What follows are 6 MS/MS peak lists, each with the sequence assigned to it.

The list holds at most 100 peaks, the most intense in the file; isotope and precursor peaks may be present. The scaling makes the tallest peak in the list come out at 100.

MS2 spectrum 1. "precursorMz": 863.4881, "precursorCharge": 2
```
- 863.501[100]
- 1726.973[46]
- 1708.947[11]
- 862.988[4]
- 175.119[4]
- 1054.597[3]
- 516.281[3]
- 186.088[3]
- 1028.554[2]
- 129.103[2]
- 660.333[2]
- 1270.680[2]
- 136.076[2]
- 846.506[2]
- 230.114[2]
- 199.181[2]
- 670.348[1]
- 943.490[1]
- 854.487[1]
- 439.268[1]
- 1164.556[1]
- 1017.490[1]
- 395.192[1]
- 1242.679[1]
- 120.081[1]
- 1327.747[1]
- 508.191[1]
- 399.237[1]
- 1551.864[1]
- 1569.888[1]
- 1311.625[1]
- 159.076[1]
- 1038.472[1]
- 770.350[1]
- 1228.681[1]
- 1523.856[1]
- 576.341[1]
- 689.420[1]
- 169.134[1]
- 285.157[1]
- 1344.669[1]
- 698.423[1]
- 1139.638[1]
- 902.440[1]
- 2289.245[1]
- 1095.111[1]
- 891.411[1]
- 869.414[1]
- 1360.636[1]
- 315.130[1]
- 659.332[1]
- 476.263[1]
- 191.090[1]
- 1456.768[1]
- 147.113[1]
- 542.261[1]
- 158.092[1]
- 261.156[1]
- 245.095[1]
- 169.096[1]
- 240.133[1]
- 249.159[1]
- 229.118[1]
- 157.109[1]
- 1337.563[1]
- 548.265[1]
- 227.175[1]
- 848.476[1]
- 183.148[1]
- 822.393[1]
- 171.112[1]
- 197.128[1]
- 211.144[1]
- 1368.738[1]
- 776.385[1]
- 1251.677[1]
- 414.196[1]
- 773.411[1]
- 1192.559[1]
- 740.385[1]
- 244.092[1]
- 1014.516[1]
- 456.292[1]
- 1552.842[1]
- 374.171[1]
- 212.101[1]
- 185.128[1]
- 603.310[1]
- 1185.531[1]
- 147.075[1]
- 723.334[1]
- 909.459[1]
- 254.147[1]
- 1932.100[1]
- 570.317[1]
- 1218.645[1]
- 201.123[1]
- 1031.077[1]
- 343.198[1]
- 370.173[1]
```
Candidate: RLEVSLPSSLGMPLAR
ID confidence: very likely
Calculated monoisotopic mass: 1724.9607 Da; Neutral mass: 1724.962 Da
Ions assigned: y1 +R = 175.119, y4 +PLA = 456.292, y10 = 1028.554, y12 +SL = 1228.681, y13 +V = 1327.747, y14 +E = 1456.768, y15 +L = 1569.888, b3 +RLE = 399.237, b6 +VSL = 698.423, b11 = 1139.638, b11^2 = 570.317, b12 +M = 1270.680, b15 +PLA = 1551.864, y1-H2O = 157.109, y1-NH3 = 158.092, y4-NH3 = 439.268, y15-NH3 = 1552.842, b9-H2O^2 = 476.263, a15 = 1523.856, parent-H2O^2 = 854.487

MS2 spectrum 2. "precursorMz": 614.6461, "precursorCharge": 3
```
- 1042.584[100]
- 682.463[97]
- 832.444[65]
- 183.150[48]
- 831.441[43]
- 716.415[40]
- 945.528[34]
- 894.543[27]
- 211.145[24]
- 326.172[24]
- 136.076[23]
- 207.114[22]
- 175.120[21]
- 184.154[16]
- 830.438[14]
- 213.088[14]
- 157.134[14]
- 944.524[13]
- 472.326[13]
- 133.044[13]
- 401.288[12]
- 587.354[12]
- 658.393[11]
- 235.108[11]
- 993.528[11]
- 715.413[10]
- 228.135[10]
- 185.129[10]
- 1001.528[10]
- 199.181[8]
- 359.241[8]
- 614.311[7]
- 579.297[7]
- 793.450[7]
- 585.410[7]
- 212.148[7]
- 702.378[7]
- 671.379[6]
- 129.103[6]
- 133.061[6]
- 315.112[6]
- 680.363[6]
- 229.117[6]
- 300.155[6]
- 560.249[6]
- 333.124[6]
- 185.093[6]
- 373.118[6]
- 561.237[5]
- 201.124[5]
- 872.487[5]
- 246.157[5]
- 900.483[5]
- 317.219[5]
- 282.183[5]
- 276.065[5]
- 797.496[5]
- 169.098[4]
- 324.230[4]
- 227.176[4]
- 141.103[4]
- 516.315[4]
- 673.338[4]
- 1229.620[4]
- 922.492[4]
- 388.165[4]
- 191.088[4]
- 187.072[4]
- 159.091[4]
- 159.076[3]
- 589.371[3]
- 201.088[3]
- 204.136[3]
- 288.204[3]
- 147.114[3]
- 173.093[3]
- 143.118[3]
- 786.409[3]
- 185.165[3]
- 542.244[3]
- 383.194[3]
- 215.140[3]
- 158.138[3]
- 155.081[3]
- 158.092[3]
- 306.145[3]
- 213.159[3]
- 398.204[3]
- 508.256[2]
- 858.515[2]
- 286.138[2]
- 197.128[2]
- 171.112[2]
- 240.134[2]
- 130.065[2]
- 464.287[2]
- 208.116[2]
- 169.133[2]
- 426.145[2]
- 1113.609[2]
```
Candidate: VQC[+57.0215]TALDC[+57.0215]PDPLLLAR
ID confidence: near certain
Calculated monoisotopic mass: 1840.9175 Da; Neutral mass: 1840.916 Da
Ions assigned: y1 +R = 175.120, y2 +A = 246.157, y3 +L = 359.241, y4 +L = 472.326, y5 +L = 585.410, y6 +P = 682.463, y7 +D = 797.496, y8 +P = 894.543, b2 +VQ = 228.135, b3 +C[+57.0215] = 388.165, b5 +TA = 560.249, b6 +L = 673.338, y1-NH3 = 158.092, b5-H2O = 542.244, int(ALD) = 300.155, int(C[+57.0215]TA-H2O) = 315.112, int(PLL) = 324.230, int(DPL) = 326.172, int(C[+57.0215]TA) = 333.124, int(DC[+57.0215]P) = 373.118, Imm-C(cam) = 133.044

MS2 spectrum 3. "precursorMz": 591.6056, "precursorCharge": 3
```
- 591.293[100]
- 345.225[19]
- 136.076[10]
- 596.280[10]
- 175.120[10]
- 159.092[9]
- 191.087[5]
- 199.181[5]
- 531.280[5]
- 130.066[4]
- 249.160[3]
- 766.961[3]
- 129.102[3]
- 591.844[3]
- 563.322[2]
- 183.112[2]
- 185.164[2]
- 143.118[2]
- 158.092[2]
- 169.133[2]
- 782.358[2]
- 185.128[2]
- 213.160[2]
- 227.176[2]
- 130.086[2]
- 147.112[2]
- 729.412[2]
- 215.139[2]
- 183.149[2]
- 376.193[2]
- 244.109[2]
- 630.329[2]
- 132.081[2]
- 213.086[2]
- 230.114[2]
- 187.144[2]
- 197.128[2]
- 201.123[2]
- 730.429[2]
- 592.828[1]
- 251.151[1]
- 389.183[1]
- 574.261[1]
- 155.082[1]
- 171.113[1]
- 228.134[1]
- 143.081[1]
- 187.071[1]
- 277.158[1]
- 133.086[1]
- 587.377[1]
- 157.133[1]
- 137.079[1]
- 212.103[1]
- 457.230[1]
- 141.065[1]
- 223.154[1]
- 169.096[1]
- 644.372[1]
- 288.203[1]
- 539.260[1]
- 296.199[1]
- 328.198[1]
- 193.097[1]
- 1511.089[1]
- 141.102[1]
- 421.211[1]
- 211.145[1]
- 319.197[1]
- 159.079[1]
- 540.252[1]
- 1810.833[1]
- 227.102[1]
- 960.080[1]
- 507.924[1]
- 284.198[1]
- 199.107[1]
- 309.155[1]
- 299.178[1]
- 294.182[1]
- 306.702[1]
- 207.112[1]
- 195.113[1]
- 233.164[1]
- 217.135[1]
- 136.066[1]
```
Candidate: IIGWYDNEWGYSNR
ID confidence: near certain
Calculated monoisotopic mass: 1771.7954 Da; Neutral mass: 1771.795 Da
Ions assigned: y1 +R = 175.120, y3 +SN = 376.193, y4 +Y = 539.260, y5 +G = 596.280, y6 +W = 782.358, b2 +II = 227.176, b3 +G = 284.198, y1-NH3 = 158.092, a2 = 199.181, Imm-Y = 136.076, Imm-W = 159.092, Imm-Y iso1 = 137.079

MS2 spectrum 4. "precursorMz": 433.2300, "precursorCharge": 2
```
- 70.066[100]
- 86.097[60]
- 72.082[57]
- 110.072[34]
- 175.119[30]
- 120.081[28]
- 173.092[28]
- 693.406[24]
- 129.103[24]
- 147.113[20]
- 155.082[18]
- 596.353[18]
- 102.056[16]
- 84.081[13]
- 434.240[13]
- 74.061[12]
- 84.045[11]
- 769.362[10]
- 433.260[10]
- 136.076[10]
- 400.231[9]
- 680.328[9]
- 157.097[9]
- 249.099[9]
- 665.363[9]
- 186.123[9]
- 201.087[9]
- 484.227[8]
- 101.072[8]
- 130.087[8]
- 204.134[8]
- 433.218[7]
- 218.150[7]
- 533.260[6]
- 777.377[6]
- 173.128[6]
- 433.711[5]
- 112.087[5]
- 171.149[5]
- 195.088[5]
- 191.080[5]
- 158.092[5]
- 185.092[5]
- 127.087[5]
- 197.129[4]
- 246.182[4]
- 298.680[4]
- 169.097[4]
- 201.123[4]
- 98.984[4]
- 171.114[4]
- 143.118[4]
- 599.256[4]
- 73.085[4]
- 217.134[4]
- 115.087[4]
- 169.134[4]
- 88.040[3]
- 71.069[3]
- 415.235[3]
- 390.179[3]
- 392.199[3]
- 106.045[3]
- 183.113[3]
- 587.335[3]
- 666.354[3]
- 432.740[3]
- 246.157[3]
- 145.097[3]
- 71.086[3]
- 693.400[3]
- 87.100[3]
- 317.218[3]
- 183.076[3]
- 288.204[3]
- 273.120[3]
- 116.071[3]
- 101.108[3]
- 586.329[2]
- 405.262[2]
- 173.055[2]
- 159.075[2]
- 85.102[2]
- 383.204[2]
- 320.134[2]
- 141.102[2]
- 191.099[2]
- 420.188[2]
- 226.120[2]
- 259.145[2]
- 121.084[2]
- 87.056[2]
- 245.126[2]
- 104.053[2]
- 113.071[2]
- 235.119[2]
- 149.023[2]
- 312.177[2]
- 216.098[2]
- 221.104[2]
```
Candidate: GDPPVPGAR
ID confidence: very likely
Calculated monoisotopic mass: 864.4454 Da; Neutral mass: 864.445 Da
Ions assigned: y1 +R = 175.119, y2 +A = 246.157, y4 +PG = 400.231, y6 +PV = 596.353, y6^2 = 298.680, y7 +P = 693.406, b2 +GD = 173.055, y1-NH3 = 158.092, y4-NH3 = 383.204, int(PGA) = 226.120, Imm-P = 70.066, Imm-V = 72.082, Imm-D = 88.040, Imm-R-NH3 = 112.087, Imm-P iso1 = 71.069, Imm-V iso1 = 73.085

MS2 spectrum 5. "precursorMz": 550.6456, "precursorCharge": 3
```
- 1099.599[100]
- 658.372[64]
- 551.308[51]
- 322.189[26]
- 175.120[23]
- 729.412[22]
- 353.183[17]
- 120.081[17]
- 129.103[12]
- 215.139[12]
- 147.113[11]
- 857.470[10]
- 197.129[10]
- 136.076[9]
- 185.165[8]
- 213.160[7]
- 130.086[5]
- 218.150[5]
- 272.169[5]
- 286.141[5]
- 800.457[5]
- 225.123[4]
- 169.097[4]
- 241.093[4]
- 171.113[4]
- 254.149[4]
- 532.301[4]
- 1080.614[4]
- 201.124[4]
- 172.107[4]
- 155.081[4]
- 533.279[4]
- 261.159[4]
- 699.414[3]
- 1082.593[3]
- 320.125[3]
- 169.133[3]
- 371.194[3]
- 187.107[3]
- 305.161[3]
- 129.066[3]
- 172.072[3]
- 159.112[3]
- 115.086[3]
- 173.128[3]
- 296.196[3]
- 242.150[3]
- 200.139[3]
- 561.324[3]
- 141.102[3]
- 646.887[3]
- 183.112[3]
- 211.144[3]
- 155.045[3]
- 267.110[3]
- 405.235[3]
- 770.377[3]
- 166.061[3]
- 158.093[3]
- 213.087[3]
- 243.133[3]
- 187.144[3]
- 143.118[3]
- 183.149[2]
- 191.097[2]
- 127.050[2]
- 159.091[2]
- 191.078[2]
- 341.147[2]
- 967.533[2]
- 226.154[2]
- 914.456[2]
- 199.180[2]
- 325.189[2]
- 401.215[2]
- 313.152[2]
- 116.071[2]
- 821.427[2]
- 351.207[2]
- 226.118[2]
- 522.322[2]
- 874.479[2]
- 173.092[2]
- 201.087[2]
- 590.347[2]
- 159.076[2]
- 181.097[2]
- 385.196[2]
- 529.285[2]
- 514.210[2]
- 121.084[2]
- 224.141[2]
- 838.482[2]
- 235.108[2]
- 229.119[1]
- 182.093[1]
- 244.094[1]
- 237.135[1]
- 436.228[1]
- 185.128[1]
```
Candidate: GNSVIVIEHNLDVIK
ID confidence: very likely
Calculated monoisotopic mass: 1648.9148 Da; Neutral mass: 1648.915 Da
Ions assigned: y1 +K = 147.113, y6^2 = 351.207, y7 +H = 838.482, y8 +E = 967.533, y9 +I = 1080.614, y10^2 +V = 590.347, y11^2 +I = 646.887, b2 +GN = 172.072, y1-H2O = 129.103, y1-NH3 = 130.086, y9-NH3^2 = 532.301, b2-NH3 = 155.045, b3-H2O = 241.093, b4-NH3 = 341.147

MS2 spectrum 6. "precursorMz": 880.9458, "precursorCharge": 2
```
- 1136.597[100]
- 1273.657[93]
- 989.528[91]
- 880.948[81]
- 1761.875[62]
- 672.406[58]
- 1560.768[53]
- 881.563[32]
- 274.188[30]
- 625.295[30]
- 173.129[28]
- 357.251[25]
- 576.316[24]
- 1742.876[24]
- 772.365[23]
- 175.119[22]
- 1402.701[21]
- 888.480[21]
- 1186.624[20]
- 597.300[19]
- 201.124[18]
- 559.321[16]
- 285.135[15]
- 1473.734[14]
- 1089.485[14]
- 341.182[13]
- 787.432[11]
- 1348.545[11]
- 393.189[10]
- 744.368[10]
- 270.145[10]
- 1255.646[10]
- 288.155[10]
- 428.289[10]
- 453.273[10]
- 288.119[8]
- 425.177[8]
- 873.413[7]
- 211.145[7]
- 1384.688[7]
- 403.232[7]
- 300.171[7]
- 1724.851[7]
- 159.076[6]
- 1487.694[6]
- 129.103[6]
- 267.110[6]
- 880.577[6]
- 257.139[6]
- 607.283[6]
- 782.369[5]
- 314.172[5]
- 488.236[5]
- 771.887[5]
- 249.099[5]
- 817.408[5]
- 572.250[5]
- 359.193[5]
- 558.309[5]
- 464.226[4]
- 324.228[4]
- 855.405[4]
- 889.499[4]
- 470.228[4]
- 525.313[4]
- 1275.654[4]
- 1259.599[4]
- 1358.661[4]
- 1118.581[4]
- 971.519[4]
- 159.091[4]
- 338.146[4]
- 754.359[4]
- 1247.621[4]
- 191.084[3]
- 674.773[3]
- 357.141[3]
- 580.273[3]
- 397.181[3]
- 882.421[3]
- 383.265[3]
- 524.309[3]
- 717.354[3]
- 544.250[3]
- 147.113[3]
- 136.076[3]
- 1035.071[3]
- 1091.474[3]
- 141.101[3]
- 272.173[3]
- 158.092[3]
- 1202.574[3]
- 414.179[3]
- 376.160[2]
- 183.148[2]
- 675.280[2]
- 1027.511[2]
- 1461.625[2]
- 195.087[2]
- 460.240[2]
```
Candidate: SISAEHFTTDLGVEVR
ID confidence: near certain
Calculated monoisotopic mass: 1759.8741 Da; Neutral mass: 1759.877 Da
Ions assigned: y1 +R = 175.119, y2 +V = 274.188, y3 +E = 403.232, y5 +GV = 559.321, y6 +L = 672.406, y7 +D = 787.432, y8 +T = 888.480, y9 +T = 989.528, y10 +F = 1136.597, y11 +H = 1273.657, y12 +E = 1402.701, y13 +A = 1473.734, y14 +S = 1560.768, b2 +SI = 201.124, b3 +S = 288.155, b4 +A = 359.193, b5 +E = 488.236, b6 +H = 625.295, b7 +F = 772.365, b8 +T = 873.413, b10 +TD = 1089.485, b11 +L = 1202.574, b12 +G = 1259.599, b13 +V = 1358.661, b14 +E = 1487.694, y1-NH3 = 158.092, y9-H2O = 971.519, y10-H2O = 1118.581, y11-H2O = 1255.646, y12-H2O = 1384.688, y14-H2O^2 = 771.887, b3-H2O = 270.145, b4-H2O = 341.182, b5-H2O = 470.228, b6-H2O = 607.283, b7-H2O = 754.359, b8-H2O = 855.405, a2 = 173.129, a5 = 460.240, a6 = 597.300, a7 = 744.368, parent^2 = 880.948, int(SA) = 159.076, int(EH-H2O) = 249.099, int(HF-CO) = 257.139, int(EH) = 267.110, int(HF) = 285.135, int(SAE) = 288.119, int(AEH) = 338.146, int(EHF) = 414.179, int(SAEH) = 425.177

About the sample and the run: The material is from Streptomyces rimosus subsp. rimosus. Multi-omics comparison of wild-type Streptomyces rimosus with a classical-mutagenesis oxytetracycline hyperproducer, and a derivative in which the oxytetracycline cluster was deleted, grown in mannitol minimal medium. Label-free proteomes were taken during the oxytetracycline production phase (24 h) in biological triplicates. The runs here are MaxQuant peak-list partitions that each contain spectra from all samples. For digestion, trypsin was used. Note that the instrument was Q Exactive HF. Note that fragments of known charge are reported as if singly charged.